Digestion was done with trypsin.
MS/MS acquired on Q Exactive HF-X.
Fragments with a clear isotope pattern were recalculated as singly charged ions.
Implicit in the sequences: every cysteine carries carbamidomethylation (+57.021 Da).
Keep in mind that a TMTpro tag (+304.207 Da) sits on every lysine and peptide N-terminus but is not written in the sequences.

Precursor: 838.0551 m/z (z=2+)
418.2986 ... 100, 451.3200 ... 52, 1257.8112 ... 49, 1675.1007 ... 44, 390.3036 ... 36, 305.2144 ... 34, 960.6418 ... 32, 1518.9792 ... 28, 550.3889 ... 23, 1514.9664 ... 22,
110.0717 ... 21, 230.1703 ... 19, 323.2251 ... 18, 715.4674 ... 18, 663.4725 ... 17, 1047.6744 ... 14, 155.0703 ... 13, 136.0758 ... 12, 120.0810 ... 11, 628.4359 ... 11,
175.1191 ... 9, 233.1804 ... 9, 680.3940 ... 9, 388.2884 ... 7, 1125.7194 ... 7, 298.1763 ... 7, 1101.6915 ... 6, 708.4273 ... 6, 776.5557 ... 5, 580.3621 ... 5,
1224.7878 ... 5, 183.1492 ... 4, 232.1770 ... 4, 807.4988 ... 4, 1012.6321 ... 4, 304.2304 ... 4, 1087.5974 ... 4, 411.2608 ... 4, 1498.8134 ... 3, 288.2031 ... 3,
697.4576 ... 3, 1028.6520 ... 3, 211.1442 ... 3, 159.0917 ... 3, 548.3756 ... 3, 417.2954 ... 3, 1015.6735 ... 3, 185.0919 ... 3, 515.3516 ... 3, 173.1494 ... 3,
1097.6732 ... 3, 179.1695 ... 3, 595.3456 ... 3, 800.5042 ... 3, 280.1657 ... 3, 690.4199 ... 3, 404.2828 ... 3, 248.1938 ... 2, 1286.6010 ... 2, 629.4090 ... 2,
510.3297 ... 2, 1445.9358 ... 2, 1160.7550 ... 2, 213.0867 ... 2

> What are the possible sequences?
#1 LPLSPSLLVK (prob. 99%)

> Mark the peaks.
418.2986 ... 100 b1, 451.3200 ... 52 y1, 1257.8112 ... 49 y9, 1675.1007 ... 44 p, 390.3036 ... 36 a1, 305.2144 ... 34 whole tag, 960.6418 ... 32 y6, 1518.9792 ... 28 none, 550.3889 ... 23 y2, 1514.9664 ... 22 none,
110.0717 ... 21 none, 230.1703 ... 19 none, 323.2251 ... 18 none, 715.4674 ... 18 b4, 663.4725 ... 17 y3, 1047.6744 ... 14 y7, 155.0703 ... 13 none, 136.0758 ... 12 none, 120.0810 ... 11 none, 628.4359 ... 11 b3,
175.1191 ... 9 none, 233.1804 ... 9 none, 680.3940 ... 9 none, 388.2884 ... 7 none, 1125.7194 ... 7 b8, 298.1763 ... 7 internal PLS, 1101.6915 ... 6 none, 708.4273 ... 6 none, 776.5557 ... 5 y4, 580.3621 ... 5 none,
1224.7878 ... 5 b9, 183.1492 ... 4 internal PL-CO, 232.1770 ... 4 none, 807.4988 ... 4 none, 1012.6321 ... 4 b7, 304.2304 ... 4 none, 1087.5974 ... 4 none, 411.2608 ... 4 internal PSLL, 1498.8134 ... 3 none, 288.2031 ... 3 none,
697.4576 ... 3 b4-H2O, 1028.6520 ... 3 none, 211.1442 ... 3 internal PL, 159.0917 ... 3 none, 548.3756 ... 3 none, 417.2954 ... 3 none, 1015.6735 ... 3 none, 185.0919 ... 3 internal SP, 515.3516 ... 3 b2, 173.1494 ... 3 none,
1097.6732 ... 3 none, 179.1695 ... 3 none, 595.3456 ... 3 internal PLSPSL, 800.5042 ... 3 none, 280.1657 ... 3 internal PLS-H2O, 690.4199 ... 3 none, 404.2828 ... 3 none, 248.1938 ... 2 none, 1286.6010 ... 2 none, 629.4090 ... 2 y9(2+),
510.3297 ... 2 internal PSLLV, 1445.9358 ... 2 none, 1160.7550 ... 2 y8, 213.0867 ... 2 none

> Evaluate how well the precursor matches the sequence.
Error +0.9 ppm vs. calculated m/z 838.0543.

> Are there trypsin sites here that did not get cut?
Count: 0.